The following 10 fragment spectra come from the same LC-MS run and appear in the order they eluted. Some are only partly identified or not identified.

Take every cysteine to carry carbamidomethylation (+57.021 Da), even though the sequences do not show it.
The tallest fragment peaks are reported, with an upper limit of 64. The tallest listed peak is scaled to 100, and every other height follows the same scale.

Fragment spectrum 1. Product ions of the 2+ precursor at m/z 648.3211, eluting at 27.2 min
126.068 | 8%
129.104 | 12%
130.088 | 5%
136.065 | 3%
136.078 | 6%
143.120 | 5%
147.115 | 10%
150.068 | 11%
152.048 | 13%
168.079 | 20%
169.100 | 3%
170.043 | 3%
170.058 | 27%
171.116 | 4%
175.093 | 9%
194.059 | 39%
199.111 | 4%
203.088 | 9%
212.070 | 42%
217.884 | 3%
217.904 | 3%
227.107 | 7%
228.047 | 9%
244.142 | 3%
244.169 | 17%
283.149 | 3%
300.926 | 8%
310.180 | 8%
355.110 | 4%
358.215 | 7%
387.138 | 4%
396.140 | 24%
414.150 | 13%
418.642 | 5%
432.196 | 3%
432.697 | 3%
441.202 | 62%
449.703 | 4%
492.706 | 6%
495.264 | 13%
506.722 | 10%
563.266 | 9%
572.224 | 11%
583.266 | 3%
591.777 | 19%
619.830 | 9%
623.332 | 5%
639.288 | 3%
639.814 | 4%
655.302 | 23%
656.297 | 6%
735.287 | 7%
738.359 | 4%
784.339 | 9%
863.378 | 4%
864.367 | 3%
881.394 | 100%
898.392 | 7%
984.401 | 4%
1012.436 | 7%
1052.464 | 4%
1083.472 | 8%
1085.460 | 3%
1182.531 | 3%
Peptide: IGLNCDQHNPK (confidence 99%)
Matched intensity: 26%
Protein's organism: Brochothrix thermosphacta
Order taken from the database: none
Ions assigned:
655.30: b6-18
591.78: y10^2
244.17: y2
495.26: y4
129.10: y1-18
147.12: y1
506.72: y8^2
784.34: b7-17
563.27: y9^2
1012.44: y8
358.22: y3
898.39: y7
130.09: y1-17
623.33: y5
143.12: a2
449.70: y7^2
1052.46: b9
171.12: b2
639.81: precursor-17^2
738.36: y6
1182.53: y10
583.27: y10-17^2

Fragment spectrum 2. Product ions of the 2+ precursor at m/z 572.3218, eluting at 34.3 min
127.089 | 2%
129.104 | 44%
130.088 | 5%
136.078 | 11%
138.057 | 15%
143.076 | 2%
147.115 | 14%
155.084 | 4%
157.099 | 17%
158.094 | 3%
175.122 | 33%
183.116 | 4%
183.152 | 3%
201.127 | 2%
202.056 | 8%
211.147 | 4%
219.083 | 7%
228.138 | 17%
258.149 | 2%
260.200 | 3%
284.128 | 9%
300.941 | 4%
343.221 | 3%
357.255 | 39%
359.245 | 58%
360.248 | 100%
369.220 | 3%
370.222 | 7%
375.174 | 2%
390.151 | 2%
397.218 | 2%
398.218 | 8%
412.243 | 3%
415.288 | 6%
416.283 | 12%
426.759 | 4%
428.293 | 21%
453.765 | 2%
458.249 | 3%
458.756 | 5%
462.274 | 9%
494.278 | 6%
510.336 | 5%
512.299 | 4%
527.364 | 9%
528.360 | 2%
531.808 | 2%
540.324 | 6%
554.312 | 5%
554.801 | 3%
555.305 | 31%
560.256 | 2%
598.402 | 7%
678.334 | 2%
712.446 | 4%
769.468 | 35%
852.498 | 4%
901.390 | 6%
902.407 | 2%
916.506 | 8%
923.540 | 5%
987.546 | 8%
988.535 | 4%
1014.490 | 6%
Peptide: GVAM(+15.99)GNAVAPLK (confidence 99%)
Matched intensity: 41%
Protein's organism: Brochothrix thermosphacta
Order taken from the database: G1-V2
Ions assigned:
129.10: a2
357.26: y3
769.47: y8
428.29: y4
228.14: b3
157.10: b2
147.12: y1
462.27: y10-64^2
527.36: y5
987.55: y10
916.51: y9
598.40: y6
494.28: y10^2
540.32: precursor-64^2
923.54: y10-64
458.76: y9^2
130.09: y1-17
510.34: y5-17
712.45: y7
426.76: y9-64^2
260.20: y2
390.15: AM(+15.99)GN internal
375.17: b4

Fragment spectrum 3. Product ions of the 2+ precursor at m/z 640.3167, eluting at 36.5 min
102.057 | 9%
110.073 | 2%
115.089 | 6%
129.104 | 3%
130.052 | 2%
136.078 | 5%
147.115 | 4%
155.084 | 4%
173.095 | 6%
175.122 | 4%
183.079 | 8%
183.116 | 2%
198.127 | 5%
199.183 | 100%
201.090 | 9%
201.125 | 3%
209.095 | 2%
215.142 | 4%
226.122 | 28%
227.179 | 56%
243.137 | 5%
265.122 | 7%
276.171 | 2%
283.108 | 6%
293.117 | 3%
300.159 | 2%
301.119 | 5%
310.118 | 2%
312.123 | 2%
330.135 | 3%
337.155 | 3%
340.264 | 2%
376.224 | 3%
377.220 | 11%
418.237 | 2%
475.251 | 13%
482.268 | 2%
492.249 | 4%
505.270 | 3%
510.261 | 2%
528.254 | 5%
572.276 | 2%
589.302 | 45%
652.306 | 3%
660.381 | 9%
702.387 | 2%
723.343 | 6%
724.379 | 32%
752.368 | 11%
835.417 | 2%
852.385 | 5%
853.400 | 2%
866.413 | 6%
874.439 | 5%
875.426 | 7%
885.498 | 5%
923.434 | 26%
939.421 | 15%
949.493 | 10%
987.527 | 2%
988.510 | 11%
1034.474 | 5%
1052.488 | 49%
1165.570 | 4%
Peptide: EAEPQPVSM(+15.99)FK at M+1 (confidence 80%)
Ions assigned:
724.38: y6
475.25: y8^2
949.49: y8
660.38: y6-64
102.06: a1
201.09: b2
183.08: b2-18
173.10: a2
528.25: y4
885.50: y8-64
147.12: y1
129.10: y1-18
330.14: b3
652.31: b6
312.12: b3-18
835.42: y7-17
Probably mixed in: LLEGNYPDTTR/2 at m/z 639.83, with y1 175.12, b2 227.18, y2 276.17, y3 377.22, y4 492.25, y5 589.30, y6 752.37, y7 866.41, y8 923.43, y10 1165.57

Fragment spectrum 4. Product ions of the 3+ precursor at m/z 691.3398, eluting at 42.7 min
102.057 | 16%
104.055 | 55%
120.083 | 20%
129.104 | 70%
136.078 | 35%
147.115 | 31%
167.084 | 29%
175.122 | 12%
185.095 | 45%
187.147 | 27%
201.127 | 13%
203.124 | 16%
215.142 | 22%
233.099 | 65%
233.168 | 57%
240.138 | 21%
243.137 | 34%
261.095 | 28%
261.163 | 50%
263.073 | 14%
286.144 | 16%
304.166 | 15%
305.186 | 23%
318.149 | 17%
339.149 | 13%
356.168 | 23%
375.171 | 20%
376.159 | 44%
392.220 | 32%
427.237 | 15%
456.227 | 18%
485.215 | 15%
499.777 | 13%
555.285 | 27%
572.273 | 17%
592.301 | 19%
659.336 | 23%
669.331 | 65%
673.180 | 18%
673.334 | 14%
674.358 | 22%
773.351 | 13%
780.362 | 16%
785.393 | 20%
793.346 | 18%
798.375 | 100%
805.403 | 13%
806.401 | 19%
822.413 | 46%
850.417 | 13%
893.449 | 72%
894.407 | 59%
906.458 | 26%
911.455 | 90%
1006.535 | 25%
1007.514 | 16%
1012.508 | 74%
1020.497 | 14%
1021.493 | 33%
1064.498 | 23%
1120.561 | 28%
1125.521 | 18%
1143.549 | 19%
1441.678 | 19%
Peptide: EMLEKPNSMTLENYSSAK (confidence 99%)
Matched intensity: 55%
Protein's organism: Brochothrix thermosphacta
Order taken from the database: E1-M2, L3-E4, P6-S8, S16-A17
Ions assigned:
798.38: y7
911.46: y8
1012.51: y9
893.45: y8-18
129.10: y1-18
233.10: a2
669.33: y6
104.06: Imm-M
136.08: Imm-Y
243.14: LE internal
392.22: y4
147.12: y1
261.10: b2
187.15: TL-28 internal
555.29: y5
906.46: y16^2
356.17: b3-18
305.19: y3
215.14: TL internal
785.39: y14^2
1441.68: y13
1143.55: y10
572.27: y10^2
780.36: y7-18
102.06: a1
427.24: KPNS internal
485.22: b4-18
201.13: y2-17

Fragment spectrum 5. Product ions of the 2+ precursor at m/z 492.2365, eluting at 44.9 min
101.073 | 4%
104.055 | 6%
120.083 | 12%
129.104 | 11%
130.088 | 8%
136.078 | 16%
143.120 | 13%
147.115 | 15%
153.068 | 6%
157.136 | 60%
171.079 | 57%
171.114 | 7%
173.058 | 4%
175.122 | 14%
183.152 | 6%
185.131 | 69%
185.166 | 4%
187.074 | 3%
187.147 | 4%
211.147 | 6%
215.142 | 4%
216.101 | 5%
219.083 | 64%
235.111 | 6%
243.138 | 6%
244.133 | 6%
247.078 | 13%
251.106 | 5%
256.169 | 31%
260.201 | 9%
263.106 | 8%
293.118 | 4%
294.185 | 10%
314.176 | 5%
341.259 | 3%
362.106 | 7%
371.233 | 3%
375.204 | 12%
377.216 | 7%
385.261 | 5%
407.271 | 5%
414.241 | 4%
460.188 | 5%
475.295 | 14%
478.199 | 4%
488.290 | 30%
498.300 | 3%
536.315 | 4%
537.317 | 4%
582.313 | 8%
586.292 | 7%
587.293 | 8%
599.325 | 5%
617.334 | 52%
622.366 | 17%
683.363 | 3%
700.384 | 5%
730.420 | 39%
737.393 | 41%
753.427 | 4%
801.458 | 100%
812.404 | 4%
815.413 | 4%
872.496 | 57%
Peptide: DMDFSQLK (confidence 99%)
Matched intensity: 24%
Protein's organism: Brochothrix thermosphacta
Order taken from the database: D1-M2, S5-Q6
Ions assigned:
219.08: a2
737.39: y6
622.37: y5
147.12: y1
475.30: y4
247.08: b2
120.08: Imm-F
129.10: y1-18
260.20: y2
130.09: y1-17
362.11: b3
104.06: Imm-M
101.07: Imm-Q
478.20: DFSQ internal
371.23: y3-17
Probably mixed in: KDAVGDADYELFK/3 at m/z 490.92, with b2 244.13, y2 294.19, y3 407.27, b4 414.24, y4 536.32, b6 586.29

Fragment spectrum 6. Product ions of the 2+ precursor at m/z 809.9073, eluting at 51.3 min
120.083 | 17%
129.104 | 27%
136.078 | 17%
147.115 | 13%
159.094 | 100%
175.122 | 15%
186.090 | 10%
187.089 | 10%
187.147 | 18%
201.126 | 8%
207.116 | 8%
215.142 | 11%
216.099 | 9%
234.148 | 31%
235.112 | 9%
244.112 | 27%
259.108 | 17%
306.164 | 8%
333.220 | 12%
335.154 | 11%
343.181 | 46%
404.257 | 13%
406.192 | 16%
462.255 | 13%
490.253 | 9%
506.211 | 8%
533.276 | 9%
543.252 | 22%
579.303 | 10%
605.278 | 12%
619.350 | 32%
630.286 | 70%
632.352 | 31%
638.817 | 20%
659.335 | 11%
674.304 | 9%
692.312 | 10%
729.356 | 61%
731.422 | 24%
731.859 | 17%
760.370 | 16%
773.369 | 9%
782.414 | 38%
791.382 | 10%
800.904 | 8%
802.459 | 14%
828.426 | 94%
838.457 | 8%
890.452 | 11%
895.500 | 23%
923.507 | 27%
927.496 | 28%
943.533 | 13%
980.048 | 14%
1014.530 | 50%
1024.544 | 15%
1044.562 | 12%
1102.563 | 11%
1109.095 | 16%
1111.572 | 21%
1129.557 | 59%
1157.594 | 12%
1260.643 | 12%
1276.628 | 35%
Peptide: VGWFDSVVVSHACR (confidence 99%)
Matched intensity: 60%
Protein's organism: Brochothrix thermosphacta
Order taken from the database: none
Ions assigned:
159.09: Imm-W
828.43: y7
630.29: y5
729.36: y6
1129.56: y10
1014.53: y9
343.18: b3
1276.63: y11
927.50: y8
129.10: a2
244.11: GW internal
543.25: y4
638.82: y11^2
120.08: Imm-F
731.86: y12^2
760.37: y13^2
406.19: y3
175.12: y1
462.26: a4
605.28: b5
335.15: y2
890.45: b8
791.38: b7
692.31: b6
773.37: b7-18
490.25: b4
674.30: b6-18
506.21: GWFD internal
800.90: precursor-18^2
Probably mixed in: KFDAAVVANADNTSELYSQAVSK/3 at m/z 810.08, with y1 147.12, y2 234.15, y3 333.22, y4 404.26, b5 533.28, y6 619.35, b6 632.35, b7 731.42, y7 782.41, b8 802.46, y8 895.50, y9 1024.54, b11 1102.56, y10 1111.57

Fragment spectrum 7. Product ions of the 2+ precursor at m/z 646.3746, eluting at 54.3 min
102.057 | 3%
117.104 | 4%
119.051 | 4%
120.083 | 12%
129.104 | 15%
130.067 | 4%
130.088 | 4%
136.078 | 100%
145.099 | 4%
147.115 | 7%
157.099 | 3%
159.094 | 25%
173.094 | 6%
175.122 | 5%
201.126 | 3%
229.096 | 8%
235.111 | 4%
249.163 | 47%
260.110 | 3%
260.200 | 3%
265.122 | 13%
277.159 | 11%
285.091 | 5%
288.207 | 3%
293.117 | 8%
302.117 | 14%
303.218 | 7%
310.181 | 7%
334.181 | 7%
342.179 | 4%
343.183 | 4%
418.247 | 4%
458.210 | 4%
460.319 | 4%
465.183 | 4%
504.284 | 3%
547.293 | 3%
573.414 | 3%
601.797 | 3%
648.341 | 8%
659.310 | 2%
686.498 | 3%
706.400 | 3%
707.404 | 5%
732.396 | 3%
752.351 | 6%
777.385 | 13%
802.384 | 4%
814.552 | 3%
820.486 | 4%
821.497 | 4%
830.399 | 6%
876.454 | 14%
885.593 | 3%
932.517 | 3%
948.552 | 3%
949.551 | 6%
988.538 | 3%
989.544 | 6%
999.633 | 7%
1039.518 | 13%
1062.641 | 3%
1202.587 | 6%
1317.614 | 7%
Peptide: YENAQILSIIK (confidence 99%)
Matched intensity: 33%
Protein's organism: Brochothrix thermosphacta
Order taken from the database: Y1-E2, Q5-L7, S8-I9
Ions assigned:
136.08: Imm-Y
129.10: y1-18
265.12: a2
293.12: b2
999.63: y9
147.12: y1
460.32: y4
130.09: y1-17
885.59: y8
260.20: y2
102.06: Imm-E
814.55: y7
Probably mixed in: YLGVWDYYVETEDRK/3 at m/z 645.98, with b2 277.16, y2 303.22, b3 334.18, y3 418.25, y4 547.29, y5 648.34, y6 777.39, y7 876.45, y8 1039.52, y9 1202.59, y10 1317.61

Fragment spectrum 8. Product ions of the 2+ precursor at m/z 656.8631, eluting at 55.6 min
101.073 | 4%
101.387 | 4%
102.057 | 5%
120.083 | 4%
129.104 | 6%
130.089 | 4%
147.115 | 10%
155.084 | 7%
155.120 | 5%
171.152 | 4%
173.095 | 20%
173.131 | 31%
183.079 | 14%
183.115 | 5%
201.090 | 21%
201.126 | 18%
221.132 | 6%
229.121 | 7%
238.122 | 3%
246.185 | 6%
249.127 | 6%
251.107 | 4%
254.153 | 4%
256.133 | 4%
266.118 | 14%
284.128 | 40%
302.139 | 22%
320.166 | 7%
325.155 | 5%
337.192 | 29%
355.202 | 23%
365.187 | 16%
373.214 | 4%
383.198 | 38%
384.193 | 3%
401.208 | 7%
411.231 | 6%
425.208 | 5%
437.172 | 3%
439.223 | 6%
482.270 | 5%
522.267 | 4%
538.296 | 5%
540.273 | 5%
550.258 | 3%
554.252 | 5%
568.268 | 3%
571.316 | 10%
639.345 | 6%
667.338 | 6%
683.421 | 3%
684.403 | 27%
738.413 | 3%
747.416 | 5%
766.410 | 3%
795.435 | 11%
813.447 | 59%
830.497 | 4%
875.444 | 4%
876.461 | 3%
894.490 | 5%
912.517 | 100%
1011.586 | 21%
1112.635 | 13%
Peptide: TFAVFPIGSVM(+15.99)K (confidence 90%)
Matched intensity: 8%
Order taken from the database: T1-F2, P6-M11
Ions assigned:
147.12: y1
320.17: b3
221.13: a2
249.13: b2
129.10: y1-18
894.49: y8
747.42: y7
120.08: Imm-F
130.09: y1-17
683.42: y7-64

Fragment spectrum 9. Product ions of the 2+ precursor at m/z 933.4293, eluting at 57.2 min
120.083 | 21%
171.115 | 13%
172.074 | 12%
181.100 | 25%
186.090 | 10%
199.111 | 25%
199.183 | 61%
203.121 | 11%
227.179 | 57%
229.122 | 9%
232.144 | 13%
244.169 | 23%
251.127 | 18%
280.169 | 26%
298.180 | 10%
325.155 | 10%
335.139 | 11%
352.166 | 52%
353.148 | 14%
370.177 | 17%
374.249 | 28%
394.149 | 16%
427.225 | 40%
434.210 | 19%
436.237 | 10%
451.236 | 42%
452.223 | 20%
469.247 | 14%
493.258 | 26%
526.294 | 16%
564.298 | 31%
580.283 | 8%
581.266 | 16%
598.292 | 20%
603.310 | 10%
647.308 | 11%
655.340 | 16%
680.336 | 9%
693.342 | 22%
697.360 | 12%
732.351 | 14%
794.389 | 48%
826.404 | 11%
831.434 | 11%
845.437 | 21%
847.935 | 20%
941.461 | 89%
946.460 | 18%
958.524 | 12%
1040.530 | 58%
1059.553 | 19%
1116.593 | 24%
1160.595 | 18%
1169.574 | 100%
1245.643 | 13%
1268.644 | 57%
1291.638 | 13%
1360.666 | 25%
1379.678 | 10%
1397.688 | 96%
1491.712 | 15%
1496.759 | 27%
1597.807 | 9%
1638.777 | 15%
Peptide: ANEEMMTLDAIVDEER (confidence 90%)
Matched intensity: 6%
Protein's organism: Brochothrix thermosphacta
Order taken from the database: A1-N2, E3-M5, A10-I11, V12-R16
Ions assigned:
1059.55: y9
1160.60: y10
946.46: y8
1291.64: y11
831.43: y7
647.31: y5
186.09: b2
Probably mixed in: GNPTVEVEVFTEAGGFGR/2 at m/z 933.47, with b2 172.07, y2 232.14, b4 370.18, y4 436.24, b5 469.25, y5 493.26, y6 564.30, b6 598.29, y7 693.34, b7 697.36, y8 794.39, b8 826.40, y9 941.46, y10 1040.53, y11 1169.57, y12 1268.64, y13 1397.69, y14 1496.76, y15 1597.81

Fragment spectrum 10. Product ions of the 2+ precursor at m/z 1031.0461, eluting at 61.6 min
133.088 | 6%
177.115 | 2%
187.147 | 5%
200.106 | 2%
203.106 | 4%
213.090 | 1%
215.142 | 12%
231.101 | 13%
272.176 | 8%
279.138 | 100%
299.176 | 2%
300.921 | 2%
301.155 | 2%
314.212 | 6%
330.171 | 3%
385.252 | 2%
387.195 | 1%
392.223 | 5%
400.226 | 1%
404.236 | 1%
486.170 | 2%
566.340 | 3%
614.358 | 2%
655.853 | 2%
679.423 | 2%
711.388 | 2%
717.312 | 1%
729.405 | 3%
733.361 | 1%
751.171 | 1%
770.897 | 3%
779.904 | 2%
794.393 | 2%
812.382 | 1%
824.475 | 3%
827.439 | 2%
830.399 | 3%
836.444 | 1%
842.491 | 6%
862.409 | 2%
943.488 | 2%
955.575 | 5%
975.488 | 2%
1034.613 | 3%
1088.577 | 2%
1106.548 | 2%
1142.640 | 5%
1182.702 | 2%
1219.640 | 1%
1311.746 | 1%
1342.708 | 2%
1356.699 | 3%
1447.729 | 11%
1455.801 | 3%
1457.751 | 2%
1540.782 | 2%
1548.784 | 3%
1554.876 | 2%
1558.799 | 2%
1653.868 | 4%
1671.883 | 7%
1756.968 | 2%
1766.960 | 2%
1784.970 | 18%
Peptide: TLVAQTPDFLLEEAEWAK (confidence 99%)
Matched intensity: 18%
Protein's organism: Brochothrix thermosphacta
Order taken from the database: T1-L2, P7-F9, A14-E15, W16-K18
Ions assigned:
215.14: b2
1447.73: y12
314.21: b3
187.15: a2
830.40: y14-17^2
1548.78: y13
385.25: b4
975.49: y8
614.36: b6
1088.58: y9
1457.75: b13
862.41: y7
404.24: y3
733.36: y6

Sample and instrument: Sample details: material: bacterial cells; medium: meat simulation medium; time: exponential growth phase. Peptides were produced with trypsin as the protease. Run on Q Exactive HF-X, fragmented with HCD.